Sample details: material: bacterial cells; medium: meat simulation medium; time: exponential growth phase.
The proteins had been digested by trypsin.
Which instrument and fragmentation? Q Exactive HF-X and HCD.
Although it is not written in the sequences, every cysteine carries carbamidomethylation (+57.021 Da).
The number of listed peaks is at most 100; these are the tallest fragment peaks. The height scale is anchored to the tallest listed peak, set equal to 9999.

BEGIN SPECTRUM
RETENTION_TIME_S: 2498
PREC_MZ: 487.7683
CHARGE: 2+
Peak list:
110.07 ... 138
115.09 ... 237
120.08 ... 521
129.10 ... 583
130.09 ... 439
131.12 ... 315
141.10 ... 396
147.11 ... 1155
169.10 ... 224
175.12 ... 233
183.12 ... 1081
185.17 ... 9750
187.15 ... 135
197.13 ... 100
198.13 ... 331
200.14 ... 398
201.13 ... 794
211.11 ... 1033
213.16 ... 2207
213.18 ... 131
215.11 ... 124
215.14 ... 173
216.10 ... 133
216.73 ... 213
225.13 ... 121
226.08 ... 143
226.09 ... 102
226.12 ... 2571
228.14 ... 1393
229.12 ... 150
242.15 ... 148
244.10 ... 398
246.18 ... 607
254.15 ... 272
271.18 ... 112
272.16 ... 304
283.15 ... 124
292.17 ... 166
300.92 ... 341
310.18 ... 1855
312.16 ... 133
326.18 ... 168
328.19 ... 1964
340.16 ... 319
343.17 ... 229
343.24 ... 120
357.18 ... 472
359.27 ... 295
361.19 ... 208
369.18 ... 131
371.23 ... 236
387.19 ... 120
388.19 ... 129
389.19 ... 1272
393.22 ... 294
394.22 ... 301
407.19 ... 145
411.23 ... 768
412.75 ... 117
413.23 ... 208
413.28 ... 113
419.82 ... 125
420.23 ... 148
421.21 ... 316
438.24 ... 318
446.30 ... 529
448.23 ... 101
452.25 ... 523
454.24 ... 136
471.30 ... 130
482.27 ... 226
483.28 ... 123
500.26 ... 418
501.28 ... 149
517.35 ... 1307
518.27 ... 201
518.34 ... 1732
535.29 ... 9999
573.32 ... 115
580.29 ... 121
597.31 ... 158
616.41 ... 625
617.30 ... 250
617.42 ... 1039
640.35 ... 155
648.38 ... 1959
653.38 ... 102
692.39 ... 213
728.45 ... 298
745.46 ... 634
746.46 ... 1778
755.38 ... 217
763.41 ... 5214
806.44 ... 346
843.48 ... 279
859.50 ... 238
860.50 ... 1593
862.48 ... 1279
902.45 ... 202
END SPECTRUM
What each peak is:
- y1 +K, 147.11
- y2 +V, 246.18
- y3 +I, 359.27
- y6 +AMM, 692.39
- y7 +N, 806.44
- y8^2+ +P, 452.25
- b2 +AP, 169.10
- b3 +N, 283.15
- y1-H2O, 129.10
- y1-NH3, 130.09
- a2, 141.10
Best hit: APNAMMIVK [90%]
PTMs: none | Monoisotopic mass: 973.5089 Da | Precursor error: +13.5 ppm | Backbone bonds with an ion: 6 of 8 | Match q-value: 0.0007 | Observed mass: 973.522 Da | Residues the ladder does not order: A4-M6